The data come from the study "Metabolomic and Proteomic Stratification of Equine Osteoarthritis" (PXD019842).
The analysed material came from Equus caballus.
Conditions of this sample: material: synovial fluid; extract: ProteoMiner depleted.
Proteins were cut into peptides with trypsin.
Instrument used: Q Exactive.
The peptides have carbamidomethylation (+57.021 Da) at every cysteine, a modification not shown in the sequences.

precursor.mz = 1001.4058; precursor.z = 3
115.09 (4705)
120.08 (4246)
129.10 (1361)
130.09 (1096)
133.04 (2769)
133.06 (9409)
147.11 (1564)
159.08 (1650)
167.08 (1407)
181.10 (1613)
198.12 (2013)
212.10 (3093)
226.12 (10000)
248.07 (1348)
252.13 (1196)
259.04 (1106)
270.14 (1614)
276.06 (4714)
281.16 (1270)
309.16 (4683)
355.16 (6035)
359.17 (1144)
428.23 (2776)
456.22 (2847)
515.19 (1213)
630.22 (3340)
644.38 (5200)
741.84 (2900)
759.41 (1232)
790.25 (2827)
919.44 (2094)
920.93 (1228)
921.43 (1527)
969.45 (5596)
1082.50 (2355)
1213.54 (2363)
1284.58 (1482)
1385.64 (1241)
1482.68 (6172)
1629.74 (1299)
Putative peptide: DCPQECDCPPNFPTAMYCDNRNLK 99%
Modified residues: only the fixed ones | Molecular formula: C122H184N36O43S5 | Matched intensity: 79% | Order not shown by the fragments: D1-C2, P3-E5, D7-C8, P10-N11, N20-L23
Fragment annotation:
115.09 (4705) [?]
120.08 (4246) [imm. F]
129.10 (1361) [y1-18]
130.09 (1096) [y1-17]
133.04 (2769) [imm. C(cam)]
133.06 (9409) [?]
147.11 (1564) [y1]
159.08 (1650) [?]
167.08 (1407) [?]
181.10 (1613) [?]
198.12 (2013) [int(PQ-28)]
212.10 (3093) [int(PN)]
226.12 (10000) [int(PQ)]
248.07 (1348) [a2]
252.13 (1196) [int(PTA-18)]
259.04 (1106) [?]
270.14 (1614) [int(PTA)]
276.06 (4714) [b2]
281.16 (1270) [?]
309.16 (4683) [int(PPN)]
355.16 (6035) [int(PQE)]
359.17 (1144) [int(PNF)]
428.23 (2776) [?]
456.22 (2847) [int(PPNF)]
515.19 (1213) [int(CPQE)]
630.22 (3340) [b5]
644.38 (5200) [y5]
741.84 (2900) [y12^2]
759.41 (1232) [y6]
790.25 (2827) [b6]
919.44 (2094) [y7]
920.93 (1228) [y15^2]
921.43 (1527) [y15^2 M+1]
969.45 (5596) [y16^2]
1082.50 (2355) [y8]
1213.54 (2363) [y9]
1284.58 (1482) [y10]
1385.64 (1241) [y11]
1482.68 (6172) [y12]
1629.74 (1299) [y13]